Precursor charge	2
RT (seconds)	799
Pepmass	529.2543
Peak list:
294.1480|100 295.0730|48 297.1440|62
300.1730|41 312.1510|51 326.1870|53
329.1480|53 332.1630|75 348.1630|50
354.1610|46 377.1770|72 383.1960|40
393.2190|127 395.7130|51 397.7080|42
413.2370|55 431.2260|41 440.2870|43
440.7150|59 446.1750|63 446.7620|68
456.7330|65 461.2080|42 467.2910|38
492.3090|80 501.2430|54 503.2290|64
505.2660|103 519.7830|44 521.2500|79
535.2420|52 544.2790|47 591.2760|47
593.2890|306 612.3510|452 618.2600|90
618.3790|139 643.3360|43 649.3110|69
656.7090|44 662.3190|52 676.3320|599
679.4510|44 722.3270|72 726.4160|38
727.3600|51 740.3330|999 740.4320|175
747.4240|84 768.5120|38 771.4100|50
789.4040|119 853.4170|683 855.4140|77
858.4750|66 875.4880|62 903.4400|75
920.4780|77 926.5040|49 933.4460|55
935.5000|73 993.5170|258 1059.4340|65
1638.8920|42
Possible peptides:
* GFIM(ox)AEVM(ox)K 0.99
Monoisotopic mass: 1056.4984 Da
Error: -4.1 ppm
Intensity explained: 43%
Cleavages seen: 5 of 8
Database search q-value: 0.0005
Precursor neutral mass: 1056.494 Da
Assigned peaks: 740.33: y6+, 853.42: y7+, 676.33: y6-CH4SO+, 593.29: y5+, 393.22: y3+, 294.15: y2+, 332.16: int. IM(ox)A, 722.33: y6-H2O+, 461.21: int. IM(ox)AE, 300.17: b3-H2O+

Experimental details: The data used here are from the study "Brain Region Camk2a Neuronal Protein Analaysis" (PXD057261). The specimen is from Mus musculus. Sample details: extract: BONCAT-labelled protein enrichment (DBCO beads). Proteins were digested with trypsin. Note that the instrument was timsTOF Pro.